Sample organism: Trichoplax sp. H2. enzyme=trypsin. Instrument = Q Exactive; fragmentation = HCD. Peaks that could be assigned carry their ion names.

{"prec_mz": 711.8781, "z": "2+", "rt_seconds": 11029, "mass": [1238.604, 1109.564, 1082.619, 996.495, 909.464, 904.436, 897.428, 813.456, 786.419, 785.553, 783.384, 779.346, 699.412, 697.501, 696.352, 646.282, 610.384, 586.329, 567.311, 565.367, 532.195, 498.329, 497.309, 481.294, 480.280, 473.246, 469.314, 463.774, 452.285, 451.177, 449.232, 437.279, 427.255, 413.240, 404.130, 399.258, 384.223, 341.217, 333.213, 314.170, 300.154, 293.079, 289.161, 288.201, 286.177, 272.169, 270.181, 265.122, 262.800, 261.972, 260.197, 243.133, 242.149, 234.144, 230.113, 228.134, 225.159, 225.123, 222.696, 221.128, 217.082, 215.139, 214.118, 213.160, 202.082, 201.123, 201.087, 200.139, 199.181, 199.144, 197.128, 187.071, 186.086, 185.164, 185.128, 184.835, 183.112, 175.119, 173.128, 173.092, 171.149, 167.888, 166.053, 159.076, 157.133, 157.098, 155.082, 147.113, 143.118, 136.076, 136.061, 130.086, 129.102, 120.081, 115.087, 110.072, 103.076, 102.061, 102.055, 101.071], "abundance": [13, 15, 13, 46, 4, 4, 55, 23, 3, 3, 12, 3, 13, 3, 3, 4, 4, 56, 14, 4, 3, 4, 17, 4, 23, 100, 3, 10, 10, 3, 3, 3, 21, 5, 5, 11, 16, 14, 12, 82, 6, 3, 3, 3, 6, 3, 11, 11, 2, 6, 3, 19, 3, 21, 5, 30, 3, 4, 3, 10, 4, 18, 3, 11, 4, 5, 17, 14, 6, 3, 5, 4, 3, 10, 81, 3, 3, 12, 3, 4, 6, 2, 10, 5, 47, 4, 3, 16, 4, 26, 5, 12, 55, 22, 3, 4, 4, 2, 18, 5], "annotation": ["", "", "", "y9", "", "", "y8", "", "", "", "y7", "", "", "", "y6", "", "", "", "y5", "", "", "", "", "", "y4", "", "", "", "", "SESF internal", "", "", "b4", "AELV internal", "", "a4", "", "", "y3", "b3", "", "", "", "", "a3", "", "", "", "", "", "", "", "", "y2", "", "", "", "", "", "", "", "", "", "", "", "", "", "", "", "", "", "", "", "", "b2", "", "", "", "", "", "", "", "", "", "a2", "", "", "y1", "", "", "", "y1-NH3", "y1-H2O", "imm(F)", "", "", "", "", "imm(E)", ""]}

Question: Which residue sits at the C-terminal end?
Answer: Lysine (K).

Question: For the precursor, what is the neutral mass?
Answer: The m/z less the proton mass (1.00728), all multiplied by 2, is 1421.742 Da.

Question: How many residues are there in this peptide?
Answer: The peptide is 13 residues long.

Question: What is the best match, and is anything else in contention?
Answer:
#1 LAELVNSESFVSK (confidence 99%)

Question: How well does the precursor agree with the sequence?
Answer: Using the theoretical m/z of 711.8774, one obtains an error of +1.0 ppm.

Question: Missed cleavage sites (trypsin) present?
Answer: No missed sites.

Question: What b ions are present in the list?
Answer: b2, b3 and b4.

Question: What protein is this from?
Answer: Pre-mRNA-splicing factor SYF1 (TRIADDRAFT_21689, B3RP50, Trichoplax adhaerens), residues 186 to 198.